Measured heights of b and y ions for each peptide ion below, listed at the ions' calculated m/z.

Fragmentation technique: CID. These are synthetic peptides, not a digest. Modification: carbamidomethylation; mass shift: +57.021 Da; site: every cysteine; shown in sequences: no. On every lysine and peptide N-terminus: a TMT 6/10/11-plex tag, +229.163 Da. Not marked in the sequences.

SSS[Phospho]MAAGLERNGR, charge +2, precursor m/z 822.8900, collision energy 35
mass=232.140, height=190 <y2>
mass=317.202, height=60 <b1>
mass=346.183, height=40 <y3>
mass=372.709, height=20 <y6^2>
mass=401.220, height=20 <y7^2>
mass=404.234, height=70 <b2>
mass=472.257, height=40 <y9^2>
mass=502.284, height=110 <y4>
mass=537.777, height=30 <y10^2>
mass=571.233, height=50 <b3>
mass=621.276, height=50 <y11^2>
mass=631.327, height=60 <y5>
mass=650.302, height=70 <b10^2>
mass=664.792, height=50 <y12^2>
mass=702.273, height=50 <b4>
mass=707.323, height=120 <b11^2>
mass=735.834, height=280 <b12^2>
mass=744.411, height=1000 <y6>
mass=801.433, height=590 <y7>
mass=844.347, height=130 <b6>
mass=872.470, height=60 <y8>
mass=901.369, height=40 <b7>
mass=943.507, height=70 <y9>
mass=1014.453, height=90 <b8>
mass=1074.547, height=110 <y10>
mass=1143.495, height=280 <b9>
mass=1241.546, height=30 <y11>
mass=1299.597, height=210 <b10>
mass=1413.640, height=100 <b11>
mass=1470.661, height=70 <b12>

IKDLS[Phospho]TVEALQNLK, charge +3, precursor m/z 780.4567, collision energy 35
mass=376.276, height=110 <y1>
mass=408.273, height=70 <b3^2>
mass=458.295, height=10 <y6^2>
mass=464.815, height=10 <b4^2>
mass=489.360, height=40 <y2>
mass=572.350, height=10 <y8^2>
mass=598.838, height=20 <b6^2>
mass=603.403, height=80 <y3>
mass=648.372, height=20 <b7^2>
mass=700.512, height=40 <b2>
mass=706.373, height=20 <y10^2>
mass=712.894, height=60 <b8^2>
mass=731.461, height=340 <y4>
mass=748.412, height=1000 <b9^2>
mass=762.915, height=40 <y11^2>
mass=804.954, height=60 <b10^2>
mass=815.539, height=10 <b3>
mass=820.429, height=50 <y12^2>
mass=844.545, height=50 <y5>
mass=868.984, height=50 <b11^2>
mass=915.582, height=40 <y6>
mass=926.005, height=30 <b12^2>
mass=982.547, height=60 <b13^2>
mass=999.058, height=10 <y13^2>
mass=1044.625, height=40 <y7>
mass=1244.741, height=10 <y9>

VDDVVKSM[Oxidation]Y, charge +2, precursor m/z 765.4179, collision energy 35
mass=329.239, height=100 <b1>
mass=416.149, height=10 <y3>
mass=444.266, height=450 <b2>
mass=543.789, height=60 <y7^2>
mass=557.847, height=450 <b6^2>
mass=559.292, height=1000 <b3>
mass=601.302, height=280 <y8^2>
mass=658.361, height=160 <b4>
mass=674.881, height=300 <b8^2>
mass=757.429, height=140 <b5>
mass=773.406, height=60 <y4>
mass=872.475, height=100 <y5>
mass=971.543, height=570 <y6>
mass=1086.570, height=290 <y7>
mass=1114.687, height=30 <b6>
mass=1201.597, height=160 <y8>

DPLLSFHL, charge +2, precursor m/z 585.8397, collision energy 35
mass=269.161, height=190 <y2>
mass=345.197, height=220 <b1>
mass=416.229, height=90 <y3>
mass=503.261, height=70 <y4>
mass=520.292, height=1000 <b7^2>
mass=555.334, height=90 <b3>
mass=668.418, height=250 <b4>
mass=755.450, height=230 <b5>
mass=826.482, height=220 <y7>
mass=902.518, height=750 <b6>

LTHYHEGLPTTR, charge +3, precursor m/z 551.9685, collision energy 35
mass=175.119, height=40 <y1>
mass=237.637, height=30 <y4^2>
mass=276.167, height=10 <y2>
mass=291.184, height=80 <b3^2>
mass=343.254, height=50 <b1>
mass=372.716, height=60 <b4^2>
mass=377.214, height=20 <y3>
mass=441.245, height=390 <b5^2>
mass=444.302, height=120 <b2>
mass=455.741, height=660 <y8^2>
mass=474.267, height=700 <y4>
mass=505.766, height=610 <b6^2>
mass=534.277, height=900 <b7^2>
mass=537.272, height=620 <y9^2>
mass=581.361, height=580 <b3>
mass=587.351, height=120 <y5>
mass=590.819, height=460 <b8^2>
mass=605.802, height=20 <y10^2>
mass=639.346, height=10 <b9^2>
mass=644.373, height=1000 <y6>
mass=656.326, height=60 <y11^2>
mass=689.869, height=20 <b10^2>
mass=740.393, height=50 <b11^2>
mass=744.424, height=770 <b4>
mass=773.415, height=890 <y7>
mass=881.483, height=10 <b5>
mass=910.474, height=160 <y8>
mass=1073.537, height=10 <y9>
mass=1180.631, height=10 <b8>

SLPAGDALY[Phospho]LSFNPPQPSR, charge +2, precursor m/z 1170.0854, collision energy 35
mass=359.204, height=60 <y3>
mass=430.286, height=230 <b2>
mass=487.262, height=20 <y4>
mass=527.339, height=30 <b3>
mass=571.801, height=20 <y10^2>
mass=584.315, height=70 <y5>
mass=598.376, height=60 <b4>
mass=655.398, height=40 <b5>
mass=681.368, height=1000 <y6>
mass=749.858, height=10 <y12^2>
mass=770.425, height=670 <b6>
mass=785.377, height=10 <y13^2>
mass=795.411, height=200 <y7>
mass=841.462, height=100 <b7>
mass=842.890, height=50 <y14^2>
mass=871.401, height=10 <y15^2>
mass=906.919, height=10 <y16^2>
mass=942.479, height=110 <y8>
mass=954.546, height=110 <b8>
mass=955.446, height=70 <y17^2>
mass=1011.988, height=70 <y18^2>
mass=1029.511, height=200 <y9>
mass=1142.595, height=350 <y10>
mass=1197.575, height=140 <b9>
mass=1310.660, height=160 <b10>
mass=1385.625, height=120 <y11>
mass=1397.692, height=20 <b11>
mass=1498.709, height=80 <y12>
mass=1544.760, height=50 <b12>
mass=1569.746, height=560 <y13>
mass=1658.803, height=710 <b13>
mass=1684.773, height=40 <y14>
mass=1741.795, height=80 <y15>
mass=1755.856, height=20 <b14>
mass=1812.832, height=100 <y16>
mass=1909.884, height=310 <y17>
mass=1980.967, height=70 <b16>

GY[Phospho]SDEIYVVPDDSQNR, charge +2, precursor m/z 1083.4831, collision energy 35
mass=504.252, height=290 <y4>
mass=530.221, height=20 <b2>
mass=617.253, height=10 <b3>
mass=619.279, height=250 <y5>
mass=732.280, height=280 <b4>
mass=734.306, height=30 <y6>
mass=831.359, height=1000 <y7>
mass=861.323, height=120 <b5>
mass=930.428, height=410 <y8>
mass=974.407, height=240 <b6>
mass=1029.496, height=140 <y9>
mass=1137.470, height=200 <b7>
mass=1192.559, height=220 <y10>
mass=1236.539, height=480 <b8>
mass=1305.643, height=70 <y11>
mass=1335.607, height=870 <b9>
mass=1434.686, height=170 <y12>
mass=1547.687, height=130 <b11>
mass=1549.713, height=20 <y13>
mass=1636.745, height=20 <y14>
mass=1662.714, height=160 <b12>

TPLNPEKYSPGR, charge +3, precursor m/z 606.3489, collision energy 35
mass=175.119, height=20 <y1>
mass=329.193, height=40 <y3>
mass=331.218, height=160 <b1>
mass=416.225, height=40 <y4>
mass=468.777, height=280 <y6^2>
mass=541.355, height=60 <b3>
mass=579.289, height=50 <y5>
mass=581.825, height=270 <y8^2>
mass=619.879, height=60 <b7^2>
mass=638.846, height=100 <y9^2>
mass=655.398, height=150 <b4>
mass=695.388, height=20 <y10^2>
mass=701.411, height=140 <b8^2>
mass=743.914, height=1000 <y11^2>
mass=744.927, height=370 <b9^2>
mass=793.453, height=10 <b10^2>
mass=821.964, height=200 <b11^2>
mass=881.493, height=70 <b6>
mass=936.546, height=30 <y6>
mass=1162.642, height=40 <y8>
mass=1276.685, height=10 <y9>

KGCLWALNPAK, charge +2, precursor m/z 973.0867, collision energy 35
mass=376.276, height=350 <y1>
mass=447.313, height=40 <y2>
mass=544.366, height=690 <y3>
mass=552.325, height=40 <b5^2>
mass=587.428, height=220 <b1>
mass=644.450, height=100 <b2>
mass=658.409, height=300 <y4>
mass=701.407, height=150 <b8^2>
mass=749.934, height=20 <b9^2>
mass=771.493, height=180 <y5>
mass=785.452, height=130 <b10^2>
mass=804.480, height=30 <b3>
mass=842.530, height=230 <y6>
mass=917.564, height=250 <b4>
mass=1028.609, height=140 <y7>
mass=1103.644, height=250 <b5>
mass=1141.693, height=50 <y8>
mass=1174.681, height=300 <b6>
mass=1287.765, height=420 <b7>
mass=1301.724, height=50 <y9>
mass=1358.745, height=280 <y10>
mass=1401.808, height=1000 <b8>
mass=1498.860, height=10 <b9>
mass=1569.898, height=210 <b10>

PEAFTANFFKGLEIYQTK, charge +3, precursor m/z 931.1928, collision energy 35
mass=327.223, height=10 <b1>
mass=376.276, height=190 <y1>
mass=456.266, height=300 <b2>
mass=477.323, height=150 <y2>
mass=527.303, height=170 <b3>
mass=562.332, height=20 <y7^2>
mass=590.842, height=10 <y8^2>
mass=605.382, height=170 <y3>
mass=674.371, height=160 <b4>
mass=768.445, height=450 <y4>
mass=769.471, height=380 <y9^2>
mass=775.419, height=140 <b5>
mass=806.450, height=730 <b10^2>
mass=834.961, height=300 <b11^2>
mass=843.006, height=200 <y10^2>
mass=846.456, height=120 <b6>
mass=881.529, height=610 <y5>
mass=891.503, height=530 <b12^2>
mass=916.540, height=260 <y11^2>
mass=956.024, height=1000 <b13^2>
mass=960.499, height=120 <b7>
mass=973.561, height=160 <y12^2>
mass=1009.080, height=240 <y13^2>
mass=1010.572, height=330 <y6>
mass=1012.567, height=700 <b14^2>
mass=1059.604, height=300 <y14^2>
mass=1094.098, height=270 <b15^2>
mass=1107.567, height=130 <b8>
mass=1123.656, height=80 <y7>
mass=1133.138, height=320 <y15^2>
mass=1158.127, height=160 <b16^2>
mass=1168.656, height=620 <y16^2>
mass=1180.677, height=380 <y8>
mass=1208.651, height=140 <b17^2>
mass=1233.178, height=110 <y17^2>
mass=1254.636, height=80 <b9>
mass=1537.935, height=60 <y9>
mass=1611.894, height=30 <b10>
mass=1685.004, height=20 <y10>
mass=1832.072, height=20 <y11>
mass=1946.115, height=20 <y12>

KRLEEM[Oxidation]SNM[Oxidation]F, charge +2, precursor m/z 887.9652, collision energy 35
mass=557.853, height=28 <b5^2>
mass=731.908, height=56 <b8^2>
mass=805.426, height=28 <b9^2>
mass=856.613, height=1000 <b3>
mass=985.656, height=28 <b4>

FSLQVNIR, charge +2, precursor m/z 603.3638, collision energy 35
mass=175.119, height=100 <y1>
mass=288.203, height=80 <y2>
mass=315.190, height=60 <y5^2>
mass=377.239, height=540 <b1>
mass=402.246, height=130 <y3>
mass=464.271, height=220 <b2>
mass=501.314, height=220 <y4>
mass=577.355, height=300 <b3>
mass=629.373, height=180 <y5>
mass=705.413, height=780 <b4>
mass=742.457, height=210 <y6>
mass=804.482, height=430 <b5>
mass=829.489, height=1000 <y7>
mass=918.525, height=670 <b6>
mass=1031.609, height=430 <b7>

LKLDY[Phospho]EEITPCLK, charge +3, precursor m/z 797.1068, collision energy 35
mass=325.199, height=20 <y3^2>
mass=343.254, height=70 <b1>
mass=350.760, height=20 <b2^2>
mass=373.725, height=110 <y4^2>
mass=376.276, height=380 <y1>
mass=407.302, height=40 <b3^2>
mass=424.249, height=40 <y5^2>
mass=464.815, height=370 <b4^2>
mass=480.791, height=10 <y6^2>
mass=489.360, height=240 <y2>
mass=545.312, height=50 <y7^2>
mass=586.330, height=50 <b5^2>
mass=609.834, height=40 <y8^2>
mass=649.390, height=90 <y3>
mass=650.851, height=180 <b6^2>
mass=700.512, height=70 <b2>
mass=715.373, height=700 <b7^2>
mass=731.349, height=100 <y9^2>
mass=746.443, height=1000 <y4>
mass=771.915, height=660 <b8^2>
mass=788.862, height=150 <y10^2>
mass=813.596, height=1000 <b3>
mass=822.439, height=340 <b9^2>
mass=845.404, height=40 <y11^2>
mass=847.491, height=350 <y5>
mass=870.965, height=20 <b10^2>
mass=928.623, height=50 <b4>
mass=950.980, height=40 <b11^2>
mass=960.575, height=90 <y6>
mass=1007.522, height=50 <b12^2>
mass=1024.033, height=50 <y12^2>
mass=1089.618, height=50 <y7>
mass=1218.660, height=100 <y8>
mass=1300.695, height=20 <b6>
mass=1429.738, height=20 <b7>
mass=1461.690, height=40 <y9>
mass=1542.822, height=30 <b8>
mass=1643.870, height=10 <b9>